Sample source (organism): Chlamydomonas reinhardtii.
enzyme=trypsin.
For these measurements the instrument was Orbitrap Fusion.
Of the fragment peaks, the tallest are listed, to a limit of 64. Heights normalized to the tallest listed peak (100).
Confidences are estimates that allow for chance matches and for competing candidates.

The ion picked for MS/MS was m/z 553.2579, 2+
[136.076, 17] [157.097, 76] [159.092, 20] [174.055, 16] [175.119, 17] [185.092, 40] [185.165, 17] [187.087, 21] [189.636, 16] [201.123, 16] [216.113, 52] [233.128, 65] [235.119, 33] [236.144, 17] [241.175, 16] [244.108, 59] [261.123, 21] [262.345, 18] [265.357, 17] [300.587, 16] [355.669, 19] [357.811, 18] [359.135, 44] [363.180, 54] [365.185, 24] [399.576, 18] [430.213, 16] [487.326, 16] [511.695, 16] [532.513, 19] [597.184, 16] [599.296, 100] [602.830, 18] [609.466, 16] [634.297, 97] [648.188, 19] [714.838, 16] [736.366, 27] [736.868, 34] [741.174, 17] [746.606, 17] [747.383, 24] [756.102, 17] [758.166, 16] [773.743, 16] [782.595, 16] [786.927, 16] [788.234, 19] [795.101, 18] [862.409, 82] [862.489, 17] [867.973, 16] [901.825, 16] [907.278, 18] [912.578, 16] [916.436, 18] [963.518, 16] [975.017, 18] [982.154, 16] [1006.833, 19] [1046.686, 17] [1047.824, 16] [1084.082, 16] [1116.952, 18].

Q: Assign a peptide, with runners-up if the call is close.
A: GWDLGVDGMR
Assignment confidence: high

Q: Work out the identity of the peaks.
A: 175.119 y1, 363.180 y3, 634.297 y6, 747.383 y7, 862.409 y8, 244.108 b2, 359.135 b3, 365.185 y7-18^2, 216.113 a2, 159.092 imm W